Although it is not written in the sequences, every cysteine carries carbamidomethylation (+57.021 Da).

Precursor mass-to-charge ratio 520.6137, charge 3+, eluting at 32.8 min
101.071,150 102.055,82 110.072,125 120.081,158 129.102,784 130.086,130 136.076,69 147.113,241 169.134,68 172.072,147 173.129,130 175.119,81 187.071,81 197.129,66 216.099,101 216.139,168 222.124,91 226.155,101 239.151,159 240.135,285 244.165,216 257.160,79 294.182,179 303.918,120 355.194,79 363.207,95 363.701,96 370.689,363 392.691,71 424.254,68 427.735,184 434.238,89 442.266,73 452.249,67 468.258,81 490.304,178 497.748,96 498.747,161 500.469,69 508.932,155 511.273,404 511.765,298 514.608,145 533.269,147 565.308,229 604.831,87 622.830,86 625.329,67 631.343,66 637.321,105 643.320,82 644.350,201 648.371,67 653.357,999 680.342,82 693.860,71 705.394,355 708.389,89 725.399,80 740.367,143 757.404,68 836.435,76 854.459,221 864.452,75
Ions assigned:
mz,ion
129.102,y1-H2O
705.394,y7
240.135,b2-H2O
147.113,y1
294.182,y2
490.304,y4
120.081,immonium F
101.071,immonium Q
514.608,precursor-H2O^3+
130.086,y1-NH3
216.099,int(GSA)
102.055,a1
648.371,y6
197.129,y3^2+
631.343,y6-NH3
Leading candidate: EKRPESQGSAPVFK
Confidence: 0.90
Modifications: none
Molecular formula: C68H110N20O22
Calculated mass: 1558.8104 Da
Backbone bonds with an ion: 6 of 13
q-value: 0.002
Source protein: Myosin light chain kinase, smooth muscle (Mylk, Q6PDN3)
Position in protein: 1110-1123
Peptide ends: one end was not made by the enzyme

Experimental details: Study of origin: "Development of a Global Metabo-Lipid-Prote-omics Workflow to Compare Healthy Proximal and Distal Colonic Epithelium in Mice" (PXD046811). The sample originates from Mus musculus. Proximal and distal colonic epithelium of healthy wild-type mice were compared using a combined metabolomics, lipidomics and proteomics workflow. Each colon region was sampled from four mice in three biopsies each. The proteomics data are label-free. Sample conditions: genotype: wild type; health: healthy. Proteolytic enzyme: trypsin. Spectra were recorded on Q Exactive HF-X using HCD fragmentation.